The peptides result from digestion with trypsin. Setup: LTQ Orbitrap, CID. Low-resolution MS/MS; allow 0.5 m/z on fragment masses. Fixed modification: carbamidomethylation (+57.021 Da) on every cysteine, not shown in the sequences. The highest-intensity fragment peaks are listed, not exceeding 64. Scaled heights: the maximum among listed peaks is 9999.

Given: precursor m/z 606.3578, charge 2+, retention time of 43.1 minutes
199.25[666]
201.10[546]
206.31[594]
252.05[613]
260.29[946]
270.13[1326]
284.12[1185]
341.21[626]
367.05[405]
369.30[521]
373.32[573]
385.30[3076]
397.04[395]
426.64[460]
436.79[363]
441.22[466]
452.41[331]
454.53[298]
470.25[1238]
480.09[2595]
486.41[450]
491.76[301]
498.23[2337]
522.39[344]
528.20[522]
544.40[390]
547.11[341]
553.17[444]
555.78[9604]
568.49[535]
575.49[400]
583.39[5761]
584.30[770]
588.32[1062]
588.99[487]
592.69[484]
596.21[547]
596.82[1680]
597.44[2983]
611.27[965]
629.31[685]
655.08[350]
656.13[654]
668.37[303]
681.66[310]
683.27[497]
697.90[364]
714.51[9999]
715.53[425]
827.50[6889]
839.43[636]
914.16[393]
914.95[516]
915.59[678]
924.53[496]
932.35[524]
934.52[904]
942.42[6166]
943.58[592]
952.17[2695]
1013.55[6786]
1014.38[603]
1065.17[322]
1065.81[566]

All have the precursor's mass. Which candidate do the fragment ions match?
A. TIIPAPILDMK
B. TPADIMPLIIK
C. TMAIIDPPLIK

B fits best. Matched b and y ions by option: 3 for A, 17 for B and 9 for C.

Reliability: confident, 99%
Fragment assignments:
260.29,y2 +IK
373.32,y3 +I
486.41,y4 +L
583.39,y5 +P
714.51,y6 +M
827.50,y7 +I
942.42,y8 +D
1013.55,y9 +A
555.78,y10++ +P
270.13,b3 +TPA
385.30,b4 +D
498.23,b5 +I
629.31,b6 +M
839.43,b8 +PL
252.05,b3-H2O
367.05,b4-H2O
480.09,b5-H2O
611.27,b6-H2O
934.52,b9-H2O
470.25,a5
597.44,parent-H2O++
584.30,y5 isotope
715.53,y6 isotope
943.58,y8 isotope
1014.38,y9 isotope